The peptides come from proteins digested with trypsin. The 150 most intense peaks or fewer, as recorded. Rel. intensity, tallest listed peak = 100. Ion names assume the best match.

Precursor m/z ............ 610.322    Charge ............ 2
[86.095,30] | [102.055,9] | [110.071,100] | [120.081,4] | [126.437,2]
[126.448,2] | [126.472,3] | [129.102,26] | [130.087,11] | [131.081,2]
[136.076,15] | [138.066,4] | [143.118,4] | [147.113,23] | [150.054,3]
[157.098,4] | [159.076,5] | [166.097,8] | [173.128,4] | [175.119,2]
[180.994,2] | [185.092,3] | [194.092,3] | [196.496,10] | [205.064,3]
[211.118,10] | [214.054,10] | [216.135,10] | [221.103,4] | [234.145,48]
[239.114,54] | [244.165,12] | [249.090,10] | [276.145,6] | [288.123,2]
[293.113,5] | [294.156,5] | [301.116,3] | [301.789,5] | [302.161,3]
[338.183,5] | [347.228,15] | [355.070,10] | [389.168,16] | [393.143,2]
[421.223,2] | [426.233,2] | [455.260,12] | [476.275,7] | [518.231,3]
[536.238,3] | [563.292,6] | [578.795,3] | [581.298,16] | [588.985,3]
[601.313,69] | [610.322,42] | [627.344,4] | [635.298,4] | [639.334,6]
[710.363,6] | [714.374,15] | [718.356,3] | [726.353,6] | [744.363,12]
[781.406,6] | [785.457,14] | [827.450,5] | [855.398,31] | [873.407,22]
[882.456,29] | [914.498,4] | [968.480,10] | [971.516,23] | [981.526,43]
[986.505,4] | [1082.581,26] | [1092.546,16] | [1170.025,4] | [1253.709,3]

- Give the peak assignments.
  147.113 is y1, 234.145 is y2, 347.228 is y3, 476.275 is y4, 639.334 is y5, 710.363 is y6, 781.406 is y7, 882.456 is y8, 981.526 is y9, 1082.581 is y10, 239.114 is b2, 338.183 is b3, 581.298 is b6, 744.363 is b7, 873.407 is b8, 986.505 is b9, 129.102 is y1-18, 130.087 is y1-17, 216.135 is y2-18, 221.103 is b2-18, 421.223 is b4-18, 563.292 is b6-18, 726.353 is b7-18, 855.398 is b8-18, 968.480 is b9-18, 211.118 is a2, 601.313 is parent-18^2, 610.322 is parent^2, 293.113 is int. YE, 86.095 is Imm-L/I, 102.055 is Imm-E, 110.071 is Imm-H, 136.076 is Imm-Y

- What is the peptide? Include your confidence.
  {"HTVTAAYEISK": "near certain"}

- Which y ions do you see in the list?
  y1, y2, y3, y4, y5, y6, y7, y8, y9 and y10.

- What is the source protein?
  Zn(2)-C6 fungal-type domain-containing protein (SMACR_06700, A0A8S8ZPU2), residues 519 to 529.

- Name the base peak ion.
  That's Imm-H at m/z 110.071, in other words the immonium ion of histidine.

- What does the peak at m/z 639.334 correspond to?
  For m/z 639.334, the assignment is y5: the last 5 residues (YEISK), charge 1+.